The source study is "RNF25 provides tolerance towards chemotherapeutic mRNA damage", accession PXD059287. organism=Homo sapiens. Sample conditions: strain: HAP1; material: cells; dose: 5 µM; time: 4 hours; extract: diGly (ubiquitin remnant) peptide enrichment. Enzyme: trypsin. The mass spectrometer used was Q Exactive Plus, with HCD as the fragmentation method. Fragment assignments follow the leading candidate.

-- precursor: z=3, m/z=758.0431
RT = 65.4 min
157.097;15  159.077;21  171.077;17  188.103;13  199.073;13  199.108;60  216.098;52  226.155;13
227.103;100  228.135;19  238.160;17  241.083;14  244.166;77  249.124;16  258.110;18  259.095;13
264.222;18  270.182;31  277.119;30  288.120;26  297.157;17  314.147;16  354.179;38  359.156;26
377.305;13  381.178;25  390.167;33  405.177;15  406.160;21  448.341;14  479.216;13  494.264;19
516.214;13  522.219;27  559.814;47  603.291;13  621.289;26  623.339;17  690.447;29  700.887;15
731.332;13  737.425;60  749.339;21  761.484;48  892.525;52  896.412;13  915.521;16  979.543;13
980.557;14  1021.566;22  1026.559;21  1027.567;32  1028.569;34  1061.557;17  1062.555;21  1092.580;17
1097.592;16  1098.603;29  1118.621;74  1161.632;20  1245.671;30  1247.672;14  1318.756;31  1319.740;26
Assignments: y2 +LK[Label:2H(4)] (264.22) | y3 +L (377.31) | y4 +A (448.34) | y6 +NQ (690.45) | y7 +A (761.48) | y8 +M (892.53) | y9 +E (1021.57) | y10 +P (1118.62) | y10^2+ (559.81) | y11 +E (1247.67) | b2 +TG (159.08) | b3 +E (288.12) | b4 +A (359.16) | b5 +Y (522.22) | b6 +V (621.29) | b8 +QF (896.41) | b7-H2O (731.33) | int GEA (258.11) | int ANQ (314.15) | int QFE (405.18) | int FEE (406.16)
Best candidate: TGEAYVQFEEPEMANQALLK[Label:2H(4)]
Chance of being right: 99%
Could also be: none
Mods: a SILAC label on K20
Elemental formula: C100H150[2H]4N24O34S
Error: +1.9 ppm
Explained intensity: 33%
Bonds covered: 15 of 19
From protein: G-rich sequence factor 1 (GRSF1, Q12849)
Species: Homo sapiens
Measured neutral mass: 2271.107 Da
Order taken from the database: T1-G2, Q7-F8, N15-Q16, L19-K20